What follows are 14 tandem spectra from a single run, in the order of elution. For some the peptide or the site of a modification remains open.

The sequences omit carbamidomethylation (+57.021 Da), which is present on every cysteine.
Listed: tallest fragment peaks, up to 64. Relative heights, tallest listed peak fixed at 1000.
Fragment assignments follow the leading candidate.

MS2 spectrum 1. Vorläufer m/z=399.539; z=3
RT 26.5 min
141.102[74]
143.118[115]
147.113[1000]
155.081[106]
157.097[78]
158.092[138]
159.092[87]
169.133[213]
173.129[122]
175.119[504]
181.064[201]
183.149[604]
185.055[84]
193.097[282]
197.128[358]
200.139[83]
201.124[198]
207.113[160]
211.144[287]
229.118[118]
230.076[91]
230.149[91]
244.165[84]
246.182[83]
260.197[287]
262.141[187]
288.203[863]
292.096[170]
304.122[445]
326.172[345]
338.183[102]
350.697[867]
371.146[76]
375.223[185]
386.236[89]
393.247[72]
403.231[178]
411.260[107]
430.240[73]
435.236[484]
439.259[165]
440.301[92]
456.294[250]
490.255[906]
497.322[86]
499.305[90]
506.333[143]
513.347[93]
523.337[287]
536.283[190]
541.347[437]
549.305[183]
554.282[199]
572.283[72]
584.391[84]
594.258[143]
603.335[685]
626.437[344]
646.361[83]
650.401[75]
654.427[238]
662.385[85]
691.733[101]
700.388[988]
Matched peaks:
175.12: y1
288.20: y2
403.23: y3
490.26: y4
603.34: y5
594.26: b5
158.09: y1-17
200.14: a2
Sequences that fit:
  NLHDNLSDLR | likely, 80%
  another sequence or form | long shot, 20%

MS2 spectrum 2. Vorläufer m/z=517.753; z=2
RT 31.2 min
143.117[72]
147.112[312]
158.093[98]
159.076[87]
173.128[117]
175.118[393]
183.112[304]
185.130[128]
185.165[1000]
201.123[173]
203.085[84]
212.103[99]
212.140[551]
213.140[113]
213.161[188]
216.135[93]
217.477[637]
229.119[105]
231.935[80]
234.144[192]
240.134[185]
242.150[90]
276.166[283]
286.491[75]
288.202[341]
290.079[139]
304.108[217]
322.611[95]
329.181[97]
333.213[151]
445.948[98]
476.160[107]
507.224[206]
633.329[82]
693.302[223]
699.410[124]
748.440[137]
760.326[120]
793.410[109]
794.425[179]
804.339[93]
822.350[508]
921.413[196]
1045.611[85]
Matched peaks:
147.11: y1
507.22: y4
693.30: y5
822.35: y6
921.41: y7
213.16: b2
201.12: y2-17
329.18: y3-18
804.34: y6-18
185.17: a2
476.16: int(EWC)
Sequences that fit:
  LVEWCEAK | very likely, 95%
Calculated mass: 1033.4903 Da
From protein: Rap1 GTPase-GDP dissociation stimulator 1 (RAP1GDS1, Q04173)
Protein positions: 451-458

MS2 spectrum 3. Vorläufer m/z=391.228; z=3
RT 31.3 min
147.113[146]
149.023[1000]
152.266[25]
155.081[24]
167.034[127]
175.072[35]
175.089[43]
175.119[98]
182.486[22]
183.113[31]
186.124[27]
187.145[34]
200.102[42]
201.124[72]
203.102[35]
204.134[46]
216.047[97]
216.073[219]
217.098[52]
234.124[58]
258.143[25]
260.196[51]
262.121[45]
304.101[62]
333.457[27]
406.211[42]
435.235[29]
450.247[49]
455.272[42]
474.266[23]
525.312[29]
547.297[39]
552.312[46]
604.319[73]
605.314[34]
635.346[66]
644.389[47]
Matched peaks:
175.12: y1
450.25: y3
547.30: y4
604.32: y5
455.27: b4
Sequences that fit:
  GRQIIGPFQR | very likely, 85%
  another sequence or form | long shot, 15%
Calculated mass: 1170.6622 Da
From protein: Structural maintenance of chromosomes protein 1A (SMC1A, O97593)
Protein positions: 17-26

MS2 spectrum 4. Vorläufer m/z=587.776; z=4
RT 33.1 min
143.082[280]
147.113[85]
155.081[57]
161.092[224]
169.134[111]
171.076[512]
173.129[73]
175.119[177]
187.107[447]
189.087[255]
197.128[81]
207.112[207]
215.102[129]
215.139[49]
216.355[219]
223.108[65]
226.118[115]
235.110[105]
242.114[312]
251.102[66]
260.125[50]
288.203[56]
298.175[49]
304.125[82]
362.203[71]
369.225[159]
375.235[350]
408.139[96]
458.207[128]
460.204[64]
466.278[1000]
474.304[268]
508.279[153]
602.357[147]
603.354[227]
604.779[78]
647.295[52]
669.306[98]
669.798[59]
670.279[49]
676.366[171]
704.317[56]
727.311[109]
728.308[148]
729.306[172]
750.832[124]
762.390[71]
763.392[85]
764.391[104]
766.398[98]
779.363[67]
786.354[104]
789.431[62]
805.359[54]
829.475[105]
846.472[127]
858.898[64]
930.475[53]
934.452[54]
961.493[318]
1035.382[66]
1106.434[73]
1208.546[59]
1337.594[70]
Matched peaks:
175.12: y1
647.30: y5
704.32: y6
805.36: y7
858.90: y15^2+
251.10: b2
786.35: b7
1208.55: y10-17
604.78: y10-17^2+
223.11: a2
Sequences that fit:
  YSIMHPGTHVWPHTGPTNCR | very likely, 90%
Calculated mass: 2347.0739 Da
From protein: Aspartyl/asparaginyl beta-hydroxylase (ASPH, Q28056)
Protein positions: 663-682

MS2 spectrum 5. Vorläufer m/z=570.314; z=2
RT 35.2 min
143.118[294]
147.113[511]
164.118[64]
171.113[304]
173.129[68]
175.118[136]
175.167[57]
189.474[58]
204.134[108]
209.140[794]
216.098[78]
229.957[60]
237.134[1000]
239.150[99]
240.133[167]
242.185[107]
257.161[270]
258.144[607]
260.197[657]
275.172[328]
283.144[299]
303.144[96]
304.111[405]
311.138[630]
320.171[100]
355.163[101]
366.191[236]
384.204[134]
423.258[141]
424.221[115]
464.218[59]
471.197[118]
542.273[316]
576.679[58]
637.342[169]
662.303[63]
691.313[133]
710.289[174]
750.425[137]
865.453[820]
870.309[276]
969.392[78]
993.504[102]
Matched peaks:
147.11: y1
275.17: y2
320.17: b2
637.34: b5
750.43: b6
865.45: b7
993.50: b8
257.16: y2-18
258.14: y2-17
303.14: b2-17
424.22: b7-18^2+
Sequences that fit:
  YRVFALDQK | very likely, 85%
  another sequence or form | long shot, 15%
Calculated mass: 1138.6135 Da

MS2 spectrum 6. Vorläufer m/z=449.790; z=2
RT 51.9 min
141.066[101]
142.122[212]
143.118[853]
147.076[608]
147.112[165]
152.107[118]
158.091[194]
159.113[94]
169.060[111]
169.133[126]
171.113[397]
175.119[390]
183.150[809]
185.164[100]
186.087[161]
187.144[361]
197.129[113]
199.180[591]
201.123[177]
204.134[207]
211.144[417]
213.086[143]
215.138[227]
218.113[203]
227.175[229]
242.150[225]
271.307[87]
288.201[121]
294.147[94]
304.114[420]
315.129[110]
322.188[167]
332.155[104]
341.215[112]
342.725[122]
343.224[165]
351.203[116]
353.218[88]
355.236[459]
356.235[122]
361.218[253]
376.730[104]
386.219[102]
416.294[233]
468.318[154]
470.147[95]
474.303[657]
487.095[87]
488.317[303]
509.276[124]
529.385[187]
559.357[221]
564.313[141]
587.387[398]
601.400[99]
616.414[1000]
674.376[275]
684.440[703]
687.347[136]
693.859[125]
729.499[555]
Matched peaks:
175.12: y1
361.22: y3
474.30: y4
587.39: y5
684.44: y6
342.73: y6^2+
215.14: b2
158.09: y1-17
197.13: b2-18
187.14: a2
Sequences that fit:
  LTPLLSVR | likely, 80%
  another sequence or form | long shot, 20%

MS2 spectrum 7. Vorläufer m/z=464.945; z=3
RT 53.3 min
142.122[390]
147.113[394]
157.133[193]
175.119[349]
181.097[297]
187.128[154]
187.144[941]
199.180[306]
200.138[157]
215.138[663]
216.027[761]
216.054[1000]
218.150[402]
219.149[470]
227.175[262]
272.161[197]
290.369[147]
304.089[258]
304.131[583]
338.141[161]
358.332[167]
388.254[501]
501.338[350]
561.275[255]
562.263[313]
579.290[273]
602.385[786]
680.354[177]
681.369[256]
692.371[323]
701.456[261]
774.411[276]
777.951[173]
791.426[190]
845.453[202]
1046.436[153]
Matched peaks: nothing assigned
Sequences that fit: no reliable match

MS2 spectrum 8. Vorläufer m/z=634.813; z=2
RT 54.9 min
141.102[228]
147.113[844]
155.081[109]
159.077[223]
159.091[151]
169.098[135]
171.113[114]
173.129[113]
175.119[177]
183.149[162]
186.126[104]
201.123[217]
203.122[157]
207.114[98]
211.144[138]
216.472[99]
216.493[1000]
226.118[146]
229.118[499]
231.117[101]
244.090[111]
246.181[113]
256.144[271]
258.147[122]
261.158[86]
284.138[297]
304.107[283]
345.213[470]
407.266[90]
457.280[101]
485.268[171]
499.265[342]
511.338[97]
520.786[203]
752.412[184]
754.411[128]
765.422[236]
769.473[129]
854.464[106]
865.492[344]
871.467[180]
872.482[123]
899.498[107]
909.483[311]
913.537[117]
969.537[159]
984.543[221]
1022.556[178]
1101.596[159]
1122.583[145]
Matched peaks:
147.11: y1
246.18: y2
752.41: y6
865.49: y7
244.09: b3
159.08: a2
Sequences that fit:
  DAGCLYELTVK | likely, 75%
  another sequence or form | long shot, 25%

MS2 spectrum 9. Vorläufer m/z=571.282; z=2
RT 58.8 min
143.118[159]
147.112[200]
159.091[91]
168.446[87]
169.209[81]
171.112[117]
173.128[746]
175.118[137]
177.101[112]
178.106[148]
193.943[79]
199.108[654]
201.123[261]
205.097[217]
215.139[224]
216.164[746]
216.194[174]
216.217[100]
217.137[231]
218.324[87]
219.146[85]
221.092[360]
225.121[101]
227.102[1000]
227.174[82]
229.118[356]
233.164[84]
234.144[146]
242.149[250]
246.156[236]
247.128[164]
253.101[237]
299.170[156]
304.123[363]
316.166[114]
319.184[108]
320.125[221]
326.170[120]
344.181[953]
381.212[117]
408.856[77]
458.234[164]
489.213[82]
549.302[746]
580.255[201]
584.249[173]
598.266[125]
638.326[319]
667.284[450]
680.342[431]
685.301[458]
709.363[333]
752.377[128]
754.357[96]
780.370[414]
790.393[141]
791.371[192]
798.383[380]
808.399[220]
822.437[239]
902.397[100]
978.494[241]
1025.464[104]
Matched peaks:
247.13: y2
344.18: y3
201.12: b2
584.25: b5
685.30: b6
798.38: b7
229.12: y2-18
326.17: y3-18
667.28: b6-18
780.37: b7-18
173.13: a2
Sequences that fit:
  SLMDHTIPEV | very likely, 85%
  another sequence or form | long shot, 15%
Calculated mass: 1140.5485 Da
From protein: Syndecan binding protein (SDCBP, A0AAA9SP21)
Protein positions: 351-360

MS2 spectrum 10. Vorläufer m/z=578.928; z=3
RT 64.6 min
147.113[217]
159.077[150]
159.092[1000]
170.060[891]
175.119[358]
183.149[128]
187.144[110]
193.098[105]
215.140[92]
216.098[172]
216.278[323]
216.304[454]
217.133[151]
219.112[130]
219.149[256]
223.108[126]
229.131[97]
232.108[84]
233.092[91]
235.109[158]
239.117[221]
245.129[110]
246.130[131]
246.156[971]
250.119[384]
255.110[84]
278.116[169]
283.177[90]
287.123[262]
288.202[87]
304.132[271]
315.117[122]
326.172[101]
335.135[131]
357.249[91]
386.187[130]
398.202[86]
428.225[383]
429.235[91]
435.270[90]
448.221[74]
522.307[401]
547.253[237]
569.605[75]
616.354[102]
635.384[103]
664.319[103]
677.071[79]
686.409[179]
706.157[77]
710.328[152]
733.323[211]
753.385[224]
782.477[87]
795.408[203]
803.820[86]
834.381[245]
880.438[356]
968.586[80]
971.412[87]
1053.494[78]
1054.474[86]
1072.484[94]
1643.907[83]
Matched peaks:
175.12: y1
246.16: y2
547.25: y5
733.32: y6
834.38: y7
1072.48: y9
229.13: y2-17
1054.47: y9-18
159.09: immonium W
Sequences that fit:
  WPFMTTHTWGEDAR | very likely, 90%
Calculated mass: 1733.7620 Da
From protein: Neuroendocrine convertase 2 (PCSK2, Q9GLR0)
Protein positions: 552-565

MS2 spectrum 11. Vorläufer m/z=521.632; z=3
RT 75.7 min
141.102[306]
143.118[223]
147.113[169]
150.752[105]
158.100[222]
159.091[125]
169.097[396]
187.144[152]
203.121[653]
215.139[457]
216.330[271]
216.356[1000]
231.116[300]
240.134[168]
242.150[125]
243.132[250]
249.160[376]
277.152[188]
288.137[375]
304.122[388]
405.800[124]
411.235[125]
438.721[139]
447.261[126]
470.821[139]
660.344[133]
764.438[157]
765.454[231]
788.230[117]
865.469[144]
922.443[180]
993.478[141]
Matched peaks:
147.11: y1
447.26: y4
764.44: y7
865.47: y8
243.13: b2
215.14: a2
Sequences that fit:
  IEIQTLTGLFKGDK | likely, 75%
  another sequence or form | long shot, 25%

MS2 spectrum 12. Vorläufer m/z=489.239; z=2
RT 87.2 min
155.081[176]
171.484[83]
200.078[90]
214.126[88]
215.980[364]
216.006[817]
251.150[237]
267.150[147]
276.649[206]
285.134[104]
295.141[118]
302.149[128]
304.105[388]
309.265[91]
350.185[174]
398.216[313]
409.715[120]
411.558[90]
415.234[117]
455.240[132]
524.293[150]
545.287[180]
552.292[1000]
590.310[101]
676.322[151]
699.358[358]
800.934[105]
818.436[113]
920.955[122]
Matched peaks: nothing assigned
Sequences that fit: unassigned

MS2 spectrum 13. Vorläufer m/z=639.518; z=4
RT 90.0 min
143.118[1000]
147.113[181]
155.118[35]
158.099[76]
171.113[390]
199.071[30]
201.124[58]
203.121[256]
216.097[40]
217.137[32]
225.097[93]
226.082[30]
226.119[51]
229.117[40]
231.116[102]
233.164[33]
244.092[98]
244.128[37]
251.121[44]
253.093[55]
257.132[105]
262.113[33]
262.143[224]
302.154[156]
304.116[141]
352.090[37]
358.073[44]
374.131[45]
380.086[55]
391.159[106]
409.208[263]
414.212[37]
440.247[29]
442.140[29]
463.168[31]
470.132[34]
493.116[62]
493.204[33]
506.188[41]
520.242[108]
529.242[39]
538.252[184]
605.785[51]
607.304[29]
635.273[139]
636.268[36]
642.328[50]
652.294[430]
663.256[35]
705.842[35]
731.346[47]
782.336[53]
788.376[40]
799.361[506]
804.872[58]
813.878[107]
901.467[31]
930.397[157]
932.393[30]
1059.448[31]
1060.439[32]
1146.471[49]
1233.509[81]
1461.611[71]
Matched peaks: nothing assigned
Sequences that fit: no peptide assigned

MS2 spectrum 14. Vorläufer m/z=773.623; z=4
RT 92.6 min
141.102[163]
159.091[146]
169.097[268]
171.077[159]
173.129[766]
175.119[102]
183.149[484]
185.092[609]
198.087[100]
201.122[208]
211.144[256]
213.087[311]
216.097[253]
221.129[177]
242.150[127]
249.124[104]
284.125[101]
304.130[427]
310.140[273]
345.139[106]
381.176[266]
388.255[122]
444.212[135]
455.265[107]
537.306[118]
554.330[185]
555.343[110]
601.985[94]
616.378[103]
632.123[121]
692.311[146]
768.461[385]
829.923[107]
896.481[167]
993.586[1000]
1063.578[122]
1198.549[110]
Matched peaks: nothing assigned
Sequences that fit: not identified

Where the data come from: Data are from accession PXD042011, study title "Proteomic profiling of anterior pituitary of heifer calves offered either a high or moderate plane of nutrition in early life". organism=Bos taurus. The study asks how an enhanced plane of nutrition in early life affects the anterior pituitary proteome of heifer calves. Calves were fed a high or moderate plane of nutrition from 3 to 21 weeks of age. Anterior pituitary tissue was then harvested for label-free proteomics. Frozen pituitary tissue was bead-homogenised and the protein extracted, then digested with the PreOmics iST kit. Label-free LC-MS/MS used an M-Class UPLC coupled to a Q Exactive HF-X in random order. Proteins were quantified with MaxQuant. The sample: material: anterior pituitary; time: 21 weeks of age. Proteolysis was carried out with trypsin. Frag. method: HCD.